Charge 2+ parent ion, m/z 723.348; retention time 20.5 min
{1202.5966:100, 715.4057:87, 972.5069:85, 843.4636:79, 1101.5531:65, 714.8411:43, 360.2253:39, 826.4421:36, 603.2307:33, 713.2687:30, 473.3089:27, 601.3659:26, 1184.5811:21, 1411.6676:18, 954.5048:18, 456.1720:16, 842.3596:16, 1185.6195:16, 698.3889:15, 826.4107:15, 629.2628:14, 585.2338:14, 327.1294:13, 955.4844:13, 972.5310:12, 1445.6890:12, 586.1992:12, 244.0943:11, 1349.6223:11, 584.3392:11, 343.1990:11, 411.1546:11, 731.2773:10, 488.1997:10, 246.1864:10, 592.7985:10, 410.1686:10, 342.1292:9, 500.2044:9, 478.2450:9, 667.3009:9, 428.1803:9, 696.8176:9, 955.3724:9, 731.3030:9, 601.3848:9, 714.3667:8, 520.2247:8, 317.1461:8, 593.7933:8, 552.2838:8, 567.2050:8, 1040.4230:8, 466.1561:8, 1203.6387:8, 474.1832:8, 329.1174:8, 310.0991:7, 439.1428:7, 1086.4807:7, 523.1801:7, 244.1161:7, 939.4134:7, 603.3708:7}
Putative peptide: DQTEEQNQINVK
Reliability: very strong
Mods: none
Chemical formula: C58H96N18O25
Theoretical neutral mass: 1444.6794 Da
Share of listed intensity explained: 73%
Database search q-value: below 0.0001
Observed mass: 1444.681 Da
Stretches of unproven order: D1-Q2, N10-K12
Peaks accounted for: {"y10": 1202.5966, "y6": 715.4057, "y8": 972.5069, "y7": 843.4636, "y9": 1101.5531, "p-NH3++": 714.8411, "y3": 360.2253, "y7-NH3": 826.4421, "b5": 603.2307, "b6-H2O": 713.2687, "y4": 473.3089, "y5": 601.3659, "y10-H2O": 1184.5811, "y8-H2O": 954.5048, "b4-H2O": 456.1720, "y6-NH3": 698.3889, "b3-H2O": 327.1294, "y8-NH3": 955.4844, "p": 1445.6890, "b5-NH3": 586.1992, "b2": 244.0943, "y5-NH3": 584.3392, "y3-NH3": 343.1990, "b6": 731.2773, "internal QTEE": 488.1997, "y10-H2O++": 592.7985, "y8-NH3++": 478.2450, "b8-H2O": 955.3724, "a3": 317.1461, "b4": 474.1832, "b9": 1086.4807}

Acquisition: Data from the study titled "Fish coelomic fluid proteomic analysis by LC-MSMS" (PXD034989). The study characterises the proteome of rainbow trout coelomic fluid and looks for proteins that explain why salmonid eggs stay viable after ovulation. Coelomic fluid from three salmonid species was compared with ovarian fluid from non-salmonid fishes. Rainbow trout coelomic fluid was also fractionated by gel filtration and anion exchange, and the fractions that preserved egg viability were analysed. Digestion was done with trypsin. Acquired on timsTOF Pro.